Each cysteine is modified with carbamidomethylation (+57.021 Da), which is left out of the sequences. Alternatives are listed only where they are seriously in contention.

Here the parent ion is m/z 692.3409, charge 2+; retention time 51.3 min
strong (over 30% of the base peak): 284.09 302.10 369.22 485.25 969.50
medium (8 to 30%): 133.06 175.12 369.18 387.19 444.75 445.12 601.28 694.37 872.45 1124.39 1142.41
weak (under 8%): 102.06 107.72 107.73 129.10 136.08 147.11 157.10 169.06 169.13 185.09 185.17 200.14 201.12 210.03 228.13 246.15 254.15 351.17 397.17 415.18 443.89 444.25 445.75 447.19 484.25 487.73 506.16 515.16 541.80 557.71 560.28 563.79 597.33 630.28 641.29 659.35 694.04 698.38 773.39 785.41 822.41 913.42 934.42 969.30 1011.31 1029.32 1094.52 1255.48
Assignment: EGDLPSSTLDPPR
Conf.: confident
Modified residues: none | Monoisotopic mass: 1382.6678 Da | Precursor error: -0.4 ppm | Explained intensity: 66% | Backbone bonds with an ion: 9 of 12 | Taxon: Rattus norvegicus | Neutral mass: 1382.667 Da | Residues the ladder does not order: E1-D3
Peak labels:
102.06 → a1
157.10 → int. PS-CO
169.06 → b2-H2O
175.12 → y1
185.09 → int. PS
284.09 → b3-H2O
302.10 → b3
369.22 → y3
387.19 → a4
397.17 → b4-H2O
415.18 → b4
484.25 → y4
485.25 → y9^2
541.80 → y10^2
597.33 → y5
601.28 → int. PSSTLD
698.38 → y6
785.41 → y7
872.45 → y8
969.50 → y9

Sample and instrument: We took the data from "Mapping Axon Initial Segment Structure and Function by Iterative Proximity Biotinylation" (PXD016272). Sample source (organism): Rattus norvegicus. Conditions of this sample: strain: Sprague-Dawley; material: primary hippocampal neurons; extract: streptavidin pull-down of biotinylated proteins. Protease: trypsin. Tandem mass spectra were obtained by HCD.